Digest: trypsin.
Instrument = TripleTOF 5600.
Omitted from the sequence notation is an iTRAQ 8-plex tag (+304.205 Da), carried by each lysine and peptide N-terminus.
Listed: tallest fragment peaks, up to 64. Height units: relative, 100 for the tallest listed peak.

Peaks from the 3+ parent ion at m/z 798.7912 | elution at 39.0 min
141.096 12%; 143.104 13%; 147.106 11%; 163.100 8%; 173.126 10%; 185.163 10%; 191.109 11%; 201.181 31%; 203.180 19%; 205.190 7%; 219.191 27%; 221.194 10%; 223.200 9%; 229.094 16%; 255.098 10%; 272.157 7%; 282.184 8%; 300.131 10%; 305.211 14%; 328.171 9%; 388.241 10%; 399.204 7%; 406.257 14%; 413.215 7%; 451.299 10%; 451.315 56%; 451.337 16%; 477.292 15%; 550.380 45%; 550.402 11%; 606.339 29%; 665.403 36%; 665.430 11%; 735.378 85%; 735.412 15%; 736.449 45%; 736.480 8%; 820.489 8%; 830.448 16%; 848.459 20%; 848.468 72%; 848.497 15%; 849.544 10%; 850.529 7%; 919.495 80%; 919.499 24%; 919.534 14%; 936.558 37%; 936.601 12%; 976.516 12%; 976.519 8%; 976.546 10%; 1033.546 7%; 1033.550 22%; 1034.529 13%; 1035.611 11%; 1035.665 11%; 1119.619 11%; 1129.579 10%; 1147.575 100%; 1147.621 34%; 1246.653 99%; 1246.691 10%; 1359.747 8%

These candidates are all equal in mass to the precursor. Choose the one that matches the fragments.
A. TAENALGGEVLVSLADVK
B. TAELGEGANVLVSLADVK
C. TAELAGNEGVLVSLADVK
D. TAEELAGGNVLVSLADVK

D, that is, TAEELAGGNVLVSLADVK. Compare the matched b and y ions: 12 for A, 13 for B, 12 for C and 17 for D.

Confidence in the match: 0.99
Labelled peaks:
mz,ion
229.094,int(GGN)
272.157,int(SLA)
305.211,intact tag
406.257,b1
451.315,y1
477.292,b2
550.380,y2
606.339,b3
665.403,y3
735.378,b4
736.449,y4
830.448,b5-H2O
848.468,b5
849.544,y5
919.499,b6
919.534,y6-NH3
936.558,y6
976.519,b7
1033.546,b8
1035.611,y7
1129.579,b9-H2O
1147.575,b9
1246.653,b10
1359.747,b11